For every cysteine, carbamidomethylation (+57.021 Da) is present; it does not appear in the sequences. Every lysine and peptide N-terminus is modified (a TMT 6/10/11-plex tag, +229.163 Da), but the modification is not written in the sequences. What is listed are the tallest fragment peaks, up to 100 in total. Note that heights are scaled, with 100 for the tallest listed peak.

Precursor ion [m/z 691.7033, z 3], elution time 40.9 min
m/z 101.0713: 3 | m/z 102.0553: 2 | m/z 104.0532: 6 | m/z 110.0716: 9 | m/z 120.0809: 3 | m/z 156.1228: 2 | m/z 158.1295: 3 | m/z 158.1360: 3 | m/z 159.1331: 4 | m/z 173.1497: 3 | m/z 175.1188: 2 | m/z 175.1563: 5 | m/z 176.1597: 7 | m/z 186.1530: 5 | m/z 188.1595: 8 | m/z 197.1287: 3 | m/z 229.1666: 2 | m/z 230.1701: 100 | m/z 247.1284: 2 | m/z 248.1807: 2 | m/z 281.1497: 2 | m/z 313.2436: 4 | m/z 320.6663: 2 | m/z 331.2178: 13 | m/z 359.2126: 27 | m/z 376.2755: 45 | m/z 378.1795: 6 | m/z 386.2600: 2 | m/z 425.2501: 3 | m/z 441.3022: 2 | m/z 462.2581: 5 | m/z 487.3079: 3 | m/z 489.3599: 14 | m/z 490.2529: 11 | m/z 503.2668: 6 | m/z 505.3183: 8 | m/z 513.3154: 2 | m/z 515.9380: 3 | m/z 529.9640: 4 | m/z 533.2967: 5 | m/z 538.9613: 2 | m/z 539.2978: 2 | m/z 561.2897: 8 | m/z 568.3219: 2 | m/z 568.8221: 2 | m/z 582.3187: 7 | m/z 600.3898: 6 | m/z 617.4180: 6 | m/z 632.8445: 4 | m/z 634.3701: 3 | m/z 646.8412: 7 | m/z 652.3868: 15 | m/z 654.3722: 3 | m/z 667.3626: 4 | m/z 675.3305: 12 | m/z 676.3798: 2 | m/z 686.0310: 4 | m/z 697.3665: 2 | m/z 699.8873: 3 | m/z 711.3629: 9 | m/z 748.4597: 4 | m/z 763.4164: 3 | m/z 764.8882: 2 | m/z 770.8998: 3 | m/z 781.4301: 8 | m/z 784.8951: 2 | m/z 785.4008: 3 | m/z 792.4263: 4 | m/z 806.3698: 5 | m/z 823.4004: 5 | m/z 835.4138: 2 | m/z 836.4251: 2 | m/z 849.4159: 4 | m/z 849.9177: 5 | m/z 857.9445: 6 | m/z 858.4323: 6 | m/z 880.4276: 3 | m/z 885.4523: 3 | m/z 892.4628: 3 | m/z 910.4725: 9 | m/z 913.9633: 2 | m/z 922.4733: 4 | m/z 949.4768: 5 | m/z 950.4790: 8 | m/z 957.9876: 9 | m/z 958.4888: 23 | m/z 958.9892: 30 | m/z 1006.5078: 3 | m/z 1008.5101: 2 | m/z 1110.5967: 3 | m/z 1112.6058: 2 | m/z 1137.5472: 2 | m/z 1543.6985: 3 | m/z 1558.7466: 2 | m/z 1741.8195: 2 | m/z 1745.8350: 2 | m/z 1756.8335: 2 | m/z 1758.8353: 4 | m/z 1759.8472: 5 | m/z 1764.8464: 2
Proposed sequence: EMANMKEEFEK
Est. probability: 0.99
Modified residues: only the fixed ones | Chemical formula: C82[13C]12H152N17[15N]3O27S2 | Calculated mass: 2072.0891 Da | Error: -0.5 ppm | Cleavages seen: 10 of 10 | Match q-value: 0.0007 | Protein: Myosin-1 (Myh1, Q5SX40) | Protein positions: 855-865 | Taxon: Mus musculus | Neutral mass: 2072.088 Da | Order not fixed by the main ion series: none
Marked peaks:
mz,ion
230.1701,whole tag
376.2755,y(1)
359.2126,b(1)
652.3868,y(3)
331.2178,a(1)
675.3305,b(4)
490.2529,b(2)
910.4725,y(5)
711.3629,b(8)++
505.3183,y(2)
561.2897,b(3)
781.4301,y(4)
646.8412,b(7)++
582.3187,b(6)++
857.9445,y(10)++
104.0532,immonium M
849.9177,b(10)++ isotope
462.2581,a(2)
806.3698,b(5)
533.2967,a(3)
686.0310,parent-NH3+++
849.4159,b(10)++
792.4263,y(9)++
487.3079,y(2)-H2O
699.8873,y(7)++
120.0809,immonium F
634.3701,y(6)++
763.4164,y(4)-H2O
785.4008,b(9)++ isotope
892.4628,y(5)-H2O
784.8951,b(9)++
102.0553,immonium E

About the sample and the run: The sample under study is from Mus musculus. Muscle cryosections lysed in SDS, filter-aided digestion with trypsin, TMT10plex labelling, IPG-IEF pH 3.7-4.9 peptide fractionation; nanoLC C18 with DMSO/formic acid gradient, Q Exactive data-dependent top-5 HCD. Recorded for this sample: strain: C57BL/6 background; material: tibialis anterior muscle; health: mixed: healthy and Duchenne muscular dystrophy models; multiplexed genotypes: wild type, mdx, mdx52 (3 mice each); fraction: IEF fraction 55. The digesting enzyme was trypsin. Spectra were acquired by HCD fragmentation; the instrument was Q Exactive.